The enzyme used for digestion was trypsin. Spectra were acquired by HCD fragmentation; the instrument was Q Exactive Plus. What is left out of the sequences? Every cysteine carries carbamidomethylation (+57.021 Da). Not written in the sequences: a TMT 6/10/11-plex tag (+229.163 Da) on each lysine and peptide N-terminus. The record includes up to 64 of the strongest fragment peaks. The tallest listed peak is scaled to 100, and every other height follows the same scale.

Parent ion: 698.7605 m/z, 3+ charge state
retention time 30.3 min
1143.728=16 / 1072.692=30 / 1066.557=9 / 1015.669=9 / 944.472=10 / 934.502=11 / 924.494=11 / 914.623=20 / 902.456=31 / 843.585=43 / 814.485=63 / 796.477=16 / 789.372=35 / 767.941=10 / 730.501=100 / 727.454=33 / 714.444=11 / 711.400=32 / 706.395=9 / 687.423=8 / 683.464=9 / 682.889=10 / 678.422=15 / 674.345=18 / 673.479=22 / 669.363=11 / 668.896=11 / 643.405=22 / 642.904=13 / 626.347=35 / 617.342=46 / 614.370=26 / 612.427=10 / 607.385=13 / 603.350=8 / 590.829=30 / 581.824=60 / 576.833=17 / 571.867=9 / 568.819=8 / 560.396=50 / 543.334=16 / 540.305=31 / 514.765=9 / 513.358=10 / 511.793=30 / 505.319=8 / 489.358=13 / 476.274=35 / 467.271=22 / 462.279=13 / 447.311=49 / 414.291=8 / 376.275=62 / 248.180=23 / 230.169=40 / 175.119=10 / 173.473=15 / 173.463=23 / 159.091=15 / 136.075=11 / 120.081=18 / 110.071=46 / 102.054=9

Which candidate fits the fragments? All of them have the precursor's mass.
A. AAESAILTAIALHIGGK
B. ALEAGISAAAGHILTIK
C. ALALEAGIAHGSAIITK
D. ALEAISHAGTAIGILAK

Choice D, ALEAISHAGTAIGILAK.

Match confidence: very high, 99%
Peaks accounted for:
mz,ion
730.501,y5+
814.485,b6+
376.275,y1+
581.824,b10-H2O++
560.396,y3+
447.311,y2+
110.071,immonium H
617.342,b11-H2O++
843.585,y6+
230.169,tag ion
626.347,b11++
476.274,b7++
727.454,b5+
711.400,b13++
540.305,b9++
511.793,b8++
1072.692,y9+
590.829,b10++
614.370,b4+
467.271,b7-H2O++
673.479,y4+
914.623,y7+
1143.728,y10+
543.334,b3+
796.477,b6-H2O+
767.941,b14++
682.889,b12++
1015.669,y8+
102.054,immonium E
414.291,b2+